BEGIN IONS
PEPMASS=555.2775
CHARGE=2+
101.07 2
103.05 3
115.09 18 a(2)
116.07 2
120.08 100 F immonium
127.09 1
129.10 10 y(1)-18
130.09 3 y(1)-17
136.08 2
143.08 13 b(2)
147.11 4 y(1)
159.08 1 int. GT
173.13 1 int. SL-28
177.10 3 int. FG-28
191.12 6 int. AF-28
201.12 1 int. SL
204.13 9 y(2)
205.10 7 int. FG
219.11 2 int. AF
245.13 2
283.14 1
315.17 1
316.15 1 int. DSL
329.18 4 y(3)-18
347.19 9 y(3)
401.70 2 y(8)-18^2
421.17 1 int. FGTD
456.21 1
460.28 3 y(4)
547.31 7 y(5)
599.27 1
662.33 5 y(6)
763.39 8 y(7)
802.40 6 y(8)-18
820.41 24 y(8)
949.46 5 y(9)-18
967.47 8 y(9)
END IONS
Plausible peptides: {"AAFGTDSLE[+14.0157]GK": 0.90}
Mods: methylation on E9
Theoretical neutral mass: 1108.5401 Da
Share of listed intensity explained: 94%
Backbone bonds with an ion: 9 of 10
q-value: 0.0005
From protein: Leucine dehydrogenase (yqiT, P54531)
Species: Bacillus subtilis
Stretches of unproven order: none

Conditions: This one is from Bacillus subtilis subsp. subtilis str. 168. Sample conditions: strain: 168. Digest: trypsin. MS instrument: Q Exactive.